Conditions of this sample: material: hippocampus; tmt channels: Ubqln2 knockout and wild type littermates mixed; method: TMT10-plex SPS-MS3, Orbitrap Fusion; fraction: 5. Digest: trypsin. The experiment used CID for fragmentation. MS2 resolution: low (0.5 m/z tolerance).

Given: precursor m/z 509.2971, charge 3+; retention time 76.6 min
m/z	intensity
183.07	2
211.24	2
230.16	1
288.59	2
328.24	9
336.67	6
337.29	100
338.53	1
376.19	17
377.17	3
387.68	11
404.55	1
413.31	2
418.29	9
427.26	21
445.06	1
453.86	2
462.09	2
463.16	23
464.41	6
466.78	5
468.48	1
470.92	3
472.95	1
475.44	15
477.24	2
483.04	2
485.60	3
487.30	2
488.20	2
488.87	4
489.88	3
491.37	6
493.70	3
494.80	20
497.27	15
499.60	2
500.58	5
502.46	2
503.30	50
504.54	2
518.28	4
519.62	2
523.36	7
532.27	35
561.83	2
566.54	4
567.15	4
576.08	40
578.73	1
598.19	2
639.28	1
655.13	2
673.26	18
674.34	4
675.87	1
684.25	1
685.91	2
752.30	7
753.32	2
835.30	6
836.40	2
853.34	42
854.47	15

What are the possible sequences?
THLGETLTPLSK(+229.16)
Confidence in the match: very high

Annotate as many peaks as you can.
ion	m/z
y1	376.19
y2	463.16
y4	673.26
y4++	337.29
y5++	387.68
y7++	494.80
b7	752.30
b8	853.34
b8++	427.26
b10++	532.27
b11++	576.08
b8-H2O	835.30
b8-H2O++	418.29
b9-H2O++	466.78
b9++ or y11+++	475.44
prec-H2O+++	503.30
y1 isotope	377.17
y4 isotope	674.34
b7 isotope	753.32
b8-H2O isotope	836.40
b8 isotope	854.47